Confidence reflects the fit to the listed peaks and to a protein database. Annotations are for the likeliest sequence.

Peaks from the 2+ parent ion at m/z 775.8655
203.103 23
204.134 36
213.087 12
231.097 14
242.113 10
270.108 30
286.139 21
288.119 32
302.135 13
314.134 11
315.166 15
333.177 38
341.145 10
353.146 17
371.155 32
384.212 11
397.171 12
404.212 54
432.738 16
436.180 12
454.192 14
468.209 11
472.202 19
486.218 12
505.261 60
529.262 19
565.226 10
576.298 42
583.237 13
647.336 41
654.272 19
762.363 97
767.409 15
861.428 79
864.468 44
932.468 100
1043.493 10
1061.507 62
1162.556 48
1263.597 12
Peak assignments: y9+ at 932.468, y7+ at 762.363, y8+ at 861.428, y10+ at 1061.507, y4+ at 505.261, y3+ at 404.212, y11+ at 1162.556, y5+ at 576.298, y6+ at 647.336, y2+ at 333.177, y1+ at 204.134, b3+ at 288.119, b4-H2O+ at 371.155, b3-H2O+ at 270.108, TT internal at 203.103, AVD internal at 286.139, b5-H2O+ at 472.202, y2-H2O+ at 315.166, ET internal at 231.097, TEA internal at 302.135, y12+ at 1263.597, ET-H2O internal at 213.087, y10-H2O+ at 1043.493
First choice: GETTTEAVDAATAEK[+57.0215]
Conf.: 0.60
Competing matches: GETTTEAVDAATAE[+57.0215]K, 0.15
The fragments leave the site open.
Precursor neutral mass: 1549.716 Da

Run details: Sample origin: Homo sapiens. Recorded for this sample: strain: HEK293T; material: cells; genotype: wild type. The digesting enzyme was trypsin. Instrument and fragmentation method: Q Exactive, HCD.